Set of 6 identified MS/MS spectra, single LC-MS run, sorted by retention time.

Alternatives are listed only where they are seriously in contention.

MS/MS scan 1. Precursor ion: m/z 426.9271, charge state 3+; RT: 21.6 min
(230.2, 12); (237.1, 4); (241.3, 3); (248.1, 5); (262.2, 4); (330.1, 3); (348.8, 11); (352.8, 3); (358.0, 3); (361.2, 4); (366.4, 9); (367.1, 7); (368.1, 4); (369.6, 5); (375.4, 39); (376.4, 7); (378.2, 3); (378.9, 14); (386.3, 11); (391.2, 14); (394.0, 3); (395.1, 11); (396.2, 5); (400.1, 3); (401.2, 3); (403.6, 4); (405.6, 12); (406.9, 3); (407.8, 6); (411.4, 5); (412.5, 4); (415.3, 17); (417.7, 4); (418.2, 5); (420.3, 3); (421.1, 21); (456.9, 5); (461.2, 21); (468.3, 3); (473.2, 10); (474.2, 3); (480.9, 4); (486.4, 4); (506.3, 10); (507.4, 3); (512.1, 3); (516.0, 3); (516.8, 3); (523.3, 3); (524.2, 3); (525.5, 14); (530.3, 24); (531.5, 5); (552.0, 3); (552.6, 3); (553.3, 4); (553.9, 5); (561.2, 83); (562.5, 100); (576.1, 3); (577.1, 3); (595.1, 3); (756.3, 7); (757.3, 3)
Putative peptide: (+229.16)-HRPEGPK(+229.16) [secure]
Chemical formula: C51[13C]8H97N15[15N]2O14; Calculated mass: 1277.7610 Da; Explained intensity: 25%; Bond coverage: 4 of 6; Source protein: Muscarinic acetylcholine receptor M4 (Chrm4, P32211); Observed mass: 1277.759 Da
What each peak is:
(230.2, 12) = unknown; (237.1, 4) = unknown; (241.3, 3) = unknown; (248.1, 5) = unknown; (262.2, 4) = unknown; (330.1, 3) = y4++; (348.8, 11) = unknown; (352.8, 3) = unknown; (358.0, 3) = unknown; (361.2, 4) = unknown; (366.4, 9) = b4-H2O++; (367.1, 7) = unknown; (368.1, 4) = unknown; (369.6, 5) = unknown; (375.4, 39) = b4++; (376.4, 7) = unknown; (378.2, 3) = unknown; (378.9, 14) = y5++; (386.3, 11) = unknown; (391.2, 14) = unknown; (394.0, 3) = unknown; (395.1, 11) = unknown; (396.2, 5) = unknown; (400.1, 3) = unknown; (401.2, 3) = unknown; (403.6, 4) = unknown; (405.6, 12) = unknown; (406.9, 3) = unknown; (407.8, 6) = unknown; (411.4, 5) = unknown; (412.5, 4) = unknown; (415.3, 17) = unknown; (417.7, 4) = unknown; (418.2, 5) = unknown; (420.3, 3) = unknown; (421.1, 21) = parent-H2O+++; (456.9, 5) = unknown; (461.2, 21) = unknown; (468.3, 3) = unknown; (473.2, 10) = y2; (474.2, 3) = y2 M+1; (480.9, 4) = unknown; (486.4, 4) = unknown; (506.3, 10) = b2-NH3; (507.4, 3) = b2-NH3 M+1; (512.1, 3) = unknown; (516.0, 3) = unknown; (516.8, 3) = unknown; (523.3, 3) = b2; (524.2, 3) = unknown; (525.5, 14) = unknown; (530.3, 24) = y3; (531.5, 5) = y3 M+1; (552.0, 3) = unknown; (552.6, 3) = unknown; (553.3, 4) = unknown; (553.9, 5) = unknown; (561.2, 83) = unknown; (562.5, 100) = unknown; (576.1, 3) = unknown; (577.1, 3) = unknown; (595.1, 3) = unknown; (756.3, 7) = y5; (757.3, 3) = y5 M+1

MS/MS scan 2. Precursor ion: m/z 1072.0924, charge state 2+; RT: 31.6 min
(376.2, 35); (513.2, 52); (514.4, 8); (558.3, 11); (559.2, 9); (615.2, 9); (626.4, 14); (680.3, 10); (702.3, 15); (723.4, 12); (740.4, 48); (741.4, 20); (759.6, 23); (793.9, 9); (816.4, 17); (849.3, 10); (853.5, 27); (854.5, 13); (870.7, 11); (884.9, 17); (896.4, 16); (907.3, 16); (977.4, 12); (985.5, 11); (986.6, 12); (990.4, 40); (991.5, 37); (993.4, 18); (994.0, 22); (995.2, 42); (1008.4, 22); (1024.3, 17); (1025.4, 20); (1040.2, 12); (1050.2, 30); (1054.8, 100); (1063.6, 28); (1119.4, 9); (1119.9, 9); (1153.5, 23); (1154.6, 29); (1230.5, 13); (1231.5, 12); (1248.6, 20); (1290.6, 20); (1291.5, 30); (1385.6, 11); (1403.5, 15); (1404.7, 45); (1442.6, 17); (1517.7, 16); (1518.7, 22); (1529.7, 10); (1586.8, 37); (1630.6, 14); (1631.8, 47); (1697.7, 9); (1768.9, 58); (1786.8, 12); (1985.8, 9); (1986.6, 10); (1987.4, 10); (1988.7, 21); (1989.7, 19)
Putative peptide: (+229.16)-TVQGSGHQEHINIHK(+229.16) [secure]
Chemical formula: C87[13C]8H153N27[15N]2O27; Calculated mass: 2142.1700 Da; Explained intensity: 31%; Bond coverage: 11 of 14; Source protein: Src substrate cortactin (Cttn, Q60598); Observed mass: 2142.170 Da
What each peak is:
(376.2, 35) = y1; (513.2, 52) = y2; (514.4, 8) = y2 M+1; (558.3, 11) = b3; (559.2, 9) = unknown; (615.2, 9) = b4; (626.4, 14) = y3; (680.3, 10) = unknown; (702.3, 15) = b5; (723.4, 12) = y4-NH3; (740.4, 48) = y4; (741.4, 20) = unknown; (759.6, 23) = unknown; (793.9, 9) = y12++; (816.4, 17) = unknown; (849.3, 10) = unknown; (853.5, 27) = y5; (854.5, 13) = y5 M+1; (870.7, 11) = unknown; (884.9, 17) = unknown; (896.4, 16) = b7; (907.3, 16) = unknown; (977.4, 12) = unknown; (985.5, 11) = unknown; (986.6, 12) = unknown; (990.4, 40) = y6; (991.5, 37) = unknown; (993.4, 18) = unknown; (994.0, 22) = unknown; (995.2, 42) = unknown; (1008.4, 22) = unknown; (1024.3, 17) = b8; (1025.4, 20) = unknown; (1040.2, 12) = unknown; (1050.2, 30) = unknown; (1054.8, 100) = unknown; (1063.6, 28) = unknown; (1119.4, 9) = unknown; (1119.9, 9) = unknown; (1153.5, 23) = b9; (1154.6, 29) = unknown; (1230.5, 13) = y8-NH3; (1231.5, 12) = y8-NH3 M+1; (1248.6, 20) = unknown; (1290.6, 20) = b10; (1291.5, 30) = unknown; (1385.6, 11) = b11-H2O; (1403.5, 15) = unknown; (1404.7, 45) = unknown; (1442.6, 17) = unknown; (1517.7, 16) = b12; (1518.7, 22) = unknown; (1529.7, 10) = unknown; (1586.8, 37) = unknown; (1630.6, 14) = unknown; (1631.8, 47) = unknown; (1697.7, 9) = unknown; (1768.9, 58) = unknown; (1786.8, 12) = unknown; (1985.8, 9) = unknown; (1986.6, 10) = unknown; (1987.4, 10) = unknown; (1988.7, 21) = unknown; (1989.7, 19) = unknown

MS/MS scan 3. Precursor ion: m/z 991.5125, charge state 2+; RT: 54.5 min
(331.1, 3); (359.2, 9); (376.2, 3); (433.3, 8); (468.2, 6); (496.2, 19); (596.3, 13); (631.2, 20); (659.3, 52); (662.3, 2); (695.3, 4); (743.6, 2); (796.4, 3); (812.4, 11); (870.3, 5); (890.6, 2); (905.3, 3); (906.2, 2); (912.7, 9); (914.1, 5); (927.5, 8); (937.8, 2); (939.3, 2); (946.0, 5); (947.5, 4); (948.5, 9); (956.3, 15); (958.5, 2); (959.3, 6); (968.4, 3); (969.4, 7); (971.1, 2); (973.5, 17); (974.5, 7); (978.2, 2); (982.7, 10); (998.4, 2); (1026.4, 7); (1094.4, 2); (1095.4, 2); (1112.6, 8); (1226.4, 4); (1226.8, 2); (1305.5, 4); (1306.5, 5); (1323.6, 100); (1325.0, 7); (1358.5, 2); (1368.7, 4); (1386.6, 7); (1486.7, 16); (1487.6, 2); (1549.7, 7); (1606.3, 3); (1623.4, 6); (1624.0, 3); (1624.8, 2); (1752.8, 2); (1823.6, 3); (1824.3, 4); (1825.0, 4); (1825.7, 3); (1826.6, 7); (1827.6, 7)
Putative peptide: (+229.16)-EHYPNGVC(+57.02)TVYGK(+229.16) [secure]
Chemical formula: C83[13C]8H138N20[15N]2O25S; Calculated mass: 1981.0133 Da; Explained intensity: 68%; Bond coverage: 11 of 12; Source protein: F-actin-capping protein subunit alpha-2 (Capza2, P47754); Observed mass: 1981.010 Da
What each peak is:
(331.1, 3) = a1; (359.2, 9) = b1 or y1-NH3; (376.2, 3) = y1; (433.3, 8) = y2; (468.2, 6) = a2; (496.2, 19) = b2; (596.3, 13) = y3; (631.2, 20) = a3; (659.3, 52) = b3; (662.3, 2) = y10++; (695.3, 4) = y4; (743.6, 2) = unknown; (796.4, 3) = y5; (812.4, 11) = y12++; (870.3, 5) = b5; (890.6, 2) = unknown; (905.3, 3) = unknown; (906.2, 2) = unknown; (912.7, 9) = unknown; (914.1, 5) = unknown; (927.5, 8) = b6; (937.8, 2) = unknown; (939.3, 2) = unknown; (946.0, 5) = unknown; (947.5, 4) = unknown; (948.5, 9) = unknown; (956.3, 15) = y6; (958.5, 2) = unknown; (959.3, 6) = unknown; (968.4, 3) = unknown; (969.4, 7) = unknown; (971.1, 2) = unknown; (973.5, 17) = unknown; (974.5, 7) = unknown; (978.2, 2) = unknown; (982.7, 10) = parent-H2O++; (998.4, 2) = a7; (1026.4, 7) = b7; (1094.4, 2) = y8-H2O; (1095.4, 2) = unknown; (1112.6, 8) = y8; (1226.4, 4) = unknown; (1226.8, 2) = unknown; (1305.5, 4) = unknown; (1306.5, 5) = unknown; (1323.6, 100) = y10; (1325.0, 7) = unknown; (1358.5, 2) = unknown; (1368.7, 4) = b10-H2O; (1386.6, 7) = b10; (1486.7, 16) = y11; (1487.6, 2) = y11 M+1; (1549.7, 7) = b11; (1606.3, 3) = unknown; (1623.4, 6) = unknown; (1624.0, 3) = unknown; (1624.8, 2) = unknown; (1752.8, 2) = unknown; (1823.6, 3) = unknown; (1824.3, 4) = unknown; (1825.0, 4) = unknown; (1825.7, 3) = unknown; (1826.6, 7) = unknown; (1827.6, 7) = unknown

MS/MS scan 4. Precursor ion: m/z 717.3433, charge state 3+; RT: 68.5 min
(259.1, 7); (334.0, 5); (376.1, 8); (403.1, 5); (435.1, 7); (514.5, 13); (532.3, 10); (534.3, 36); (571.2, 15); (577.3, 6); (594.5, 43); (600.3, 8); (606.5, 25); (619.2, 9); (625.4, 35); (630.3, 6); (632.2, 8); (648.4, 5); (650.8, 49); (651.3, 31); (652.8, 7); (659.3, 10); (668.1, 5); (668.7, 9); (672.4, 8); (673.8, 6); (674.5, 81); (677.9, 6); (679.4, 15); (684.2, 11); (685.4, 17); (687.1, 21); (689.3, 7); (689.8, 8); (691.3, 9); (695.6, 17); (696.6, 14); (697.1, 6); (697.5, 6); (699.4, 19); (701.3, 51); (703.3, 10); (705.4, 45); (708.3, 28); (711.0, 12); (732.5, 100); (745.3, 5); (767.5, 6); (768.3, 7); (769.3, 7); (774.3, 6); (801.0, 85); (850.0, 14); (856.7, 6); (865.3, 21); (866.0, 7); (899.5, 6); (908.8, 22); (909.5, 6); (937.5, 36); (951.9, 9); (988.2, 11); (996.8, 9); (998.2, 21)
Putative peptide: (+42.01)-SFGSEHYLC(+57.02)SASSYRK(+229.16) [secure]
Chemical formula: C91[13C]4H141N24[15N]O30S; Calculated mass: 2149.0101 Da; Explained intensity: 53%; Bond coverage: 11 of 15; Source protein: Alpha-internexin (Ina, P46660); Observed mass: 2149.008 Da
What each peak is:
(259.1, 7) = unknown; (334.0, 5) = b3; (376.1, 8) = y1; (403.1, 5) = b4-H2O; (435.1, 7) = y5++; (514.5, 13) = unknown; (532.3, 10) = y2; (534.3, 36) = y11+++; (571.2, 15) = unknown; (577.3, 6) = unknown; (594.5, 43) = y8++; (600.3, 8) = unknown; (606.5, 25) = y13+++; (619.2, 9) = unknown; (625.4, 35) = y14+++; (630.3, 6) = unknown; (632.2, 8) = unknown; (648.4, 5) = unknown; (650.8, 49) = y9++; (651.3, 31) = unknown; (652.8, 7) = unknown; (659.3, 10) = unknown; (668.1, 5) = unknown; (668.7, 9) = unknown; (672.4, 8) = unknown; (673.8, 6) = unknown; (674.5, 81) = y15+++; (677.9, 6) = unknown; (679.4, 15) = unknown; (684.2, 11) = unknown; (685.4, 17) = unknown; (687.1, 21) = b6; (689.3, 7) = unknown; (689.8, 8) = unknown; (691.3, 9) = unknown; (695.6, 17) = unknown; (696.6, 14) = unknown; (697.1, 6) = unknown; (697.5, 6) = unknown; (699.4, 19) = unknown; (701.3, 51) = unknown; (703.3, 10) = unknown; (705.4, 45) = unknown; (708.3, 28) = unknown; (711.0, 12) = unknown; (732.5, 100) = y10++; (745.3, 5) = unknown; (767.5, 6) = unknown; (768.3, 7) = unknown; (769.3, 7) = unknown; (774.3, 6) = unknown; (801.0, 85) = y11++; (850.0, 14) = b7; (856.7, 6) = unknown; (865.3, 21) = y12++; (866.0, 7) = unknown; (899.5, 6) = unknown; (908.8, 22) = y13++; (909.5, 6) = unknown; (937.5, 36) = y14++; (951.9, 9) = unknown; (988.2, 11) = unknown; (996.8, 9) = unknown; (998.2, 21) = unknown

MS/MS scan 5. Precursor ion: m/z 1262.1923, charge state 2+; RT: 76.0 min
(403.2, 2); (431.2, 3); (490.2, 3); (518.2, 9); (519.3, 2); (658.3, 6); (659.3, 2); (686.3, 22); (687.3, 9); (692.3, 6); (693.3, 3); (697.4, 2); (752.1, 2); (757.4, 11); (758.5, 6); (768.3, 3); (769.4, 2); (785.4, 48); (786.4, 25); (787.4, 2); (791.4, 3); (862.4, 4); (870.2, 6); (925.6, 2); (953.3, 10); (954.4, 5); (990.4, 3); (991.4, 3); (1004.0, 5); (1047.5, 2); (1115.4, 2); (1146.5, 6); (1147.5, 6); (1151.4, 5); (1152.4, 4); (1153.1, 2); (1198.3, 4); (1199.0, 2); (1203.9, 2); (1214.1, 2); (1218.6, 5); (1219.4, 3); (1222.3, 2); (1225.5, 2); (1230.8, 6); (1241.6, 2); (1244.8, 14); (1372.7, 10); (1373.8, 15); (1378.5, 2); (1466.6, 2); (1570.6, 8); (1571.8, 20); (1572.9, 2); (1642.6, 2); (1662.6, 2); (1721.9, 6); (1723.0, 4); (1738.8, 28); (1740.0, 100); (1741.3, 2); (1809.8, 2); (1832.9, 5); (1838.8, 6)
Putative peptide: (+229.16)-NSSPAVPAPTPEGVQAVNTTK(+229.16) [secure]
Chemical formula: C104[13C]8H185N27[15N]2O36; Calculated mass: 2522.3746 Da; Explained intensity: 50%; Bond coverage: 11 of 20; Source protein: Treacle protein (Tcof1, O08784); Observed mass: 2522.370 Da
What each peak is:
(403.2, 2) = a2; (431.2, 3) = b2; (490.2, 3) = a3; (518.2, 9) = b3; (519.3, 2) = b3 M+1; (658.3, 6) = a5; (659.3, 2) = unknown; (686.3, 22) = b5; (687.3, 9) = b5 M+1; (692.3, 6) = y4; (693.3, 3) = y4 M+1; (697.4, 2) = unknown; (752.1, 2) = unknown; (757.4, 11) = a6; (758.5, 6) = unknown; (768.3, 3) = b6-NH3; (769.4, 2) = unknown; (785.4, 48) = b6; (786.4, 25) = b6 M+1; (787.4, 2) = unknown; (791.4, 3) = y5; (862.4, 4) = y6; (870.2, 6) = unknown; (925.6, 2) = unknown; (953.3, 10) = b8; (954.4, 5) = b8 M+1; (990.4, 3) = y7; (991.4, 3) = unknown; (1004.0, 5) = unknown; (1047.5, 2) = unknown; (1115.4, 2) = unknown; (1146.5, 6) = y9; (1147.5, 6) = unknown; (1151.4, 5) = b10; (1152.4, 4) = b10 M+1; (1153.1, 2) = unknown; (1198.3, 4) = unknown; (1199.0, 2) = unknown; (1203.9, 2) = unknown; (1214.1, 2) = unknown; (1218.6, 5) = unknown; (1219.4, 3) = unknown; (1222.3, 2) = unknown; (1225.5, 2) = unknown; (1230.8, 6) = unknown; (1241.6, 2) = unknown; (1244.8, 14) = unknown; (1372.7, 10) = y11; (1373.8, 15) = unknown; (1378.5, 2) = unknown; (1466.6, 2) = unknown; (1570.6, 8) = y13; (1571.8, 20) = unknown; (1572.9, 2) = unknown; (1642.6, 2) = unknown; (1662.6, 2) = unknown; (1721.9, 6) = y15-NH3; (1723.0, 4) = y15-NH3 M+1; (1738.8, 28) = y15; (1740.0, 100) = unknown; (1741.3, 2) = unknown; (1809.8, 2) = unknown; (1832.9, 5) = unknown; (1838.8, 6) = unknown

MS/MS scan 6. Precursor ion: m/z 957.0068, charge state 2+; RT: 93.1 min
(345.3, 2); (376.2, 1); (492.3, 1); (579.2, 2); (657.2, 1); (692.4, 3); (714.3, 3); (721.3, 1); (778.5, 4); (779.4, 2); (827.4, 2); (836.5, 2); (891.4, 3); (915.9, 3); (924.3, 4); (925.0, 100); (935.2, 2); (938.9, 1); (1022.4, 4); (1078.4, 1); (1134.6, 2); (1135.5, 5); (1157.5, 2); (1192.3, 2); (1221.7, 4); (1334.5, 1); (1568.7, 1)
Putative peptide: (+229.16)-DFSISGGELGPTM(+15.99)K(+229.16) [secure]
Chemical formula: C78[13C]8H139N17[15N]2O27S; Calculated mass: 1912.0018 Da; Explained intensity: 19%; Bond coverage: 8 of 13; Source protein: Long-chain-fatty-acid--CoA ligase ACSBG1 (Acsbg1, Q99PU5); Observed mass: 1911.999 Da
What each peak is:
(345.3, 2) = unknown; (376.2, 1) = y1; (492.3, 1) = unknown; (579.2, 2) = b3; (657.2, 1) = unknown; (692.4, 3) = b4; (714.3, 3) = unknown; (721.3, 1) = y4; (778.5, 4) = y5; (779.4, 2) = unknown; (827.4, 2) = unknown; (836.5, 2) = b6; (891.4, 3) = y6; (915.9, 3) = unknown; (924.3, 4) = unknown; (925.0, 100) = unknown; (935.2, 2) = unknown; (938.9, 1) = unknown; (1022.4, 4) = b8; (1078.4, 1) = unknown; (1134.6, 2) = y9; (1135.5, 5) = b9; (1157.5, 2) = unknown; (1192.3, 2) = unknown; (1221.7, 4) = y10; (1334.5, 1) = unknown; (1568.7, 1) = unknown

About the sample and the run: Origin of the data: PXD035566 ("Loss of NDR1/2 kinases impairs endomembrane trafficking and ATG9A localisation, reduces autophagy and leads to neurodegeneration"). Origin (species): Mus musculus. Conditions of this sample: strain: C57BL/6J background; material: hippocampus; time: postnatal day 20; extract: total proteome (phospho-enrichment flow-through), high-pH reversed-phase fraction; tmt mix: 5 control and 5 Ndr1/2 double knockout hippocampi; fraction: high-pH fraction 4. The sample was digested using trypsin. Instrument and fragmentation method: Orbitrap Eclipse, CID. MS2 resolution: low (0.5 m/z tolerance).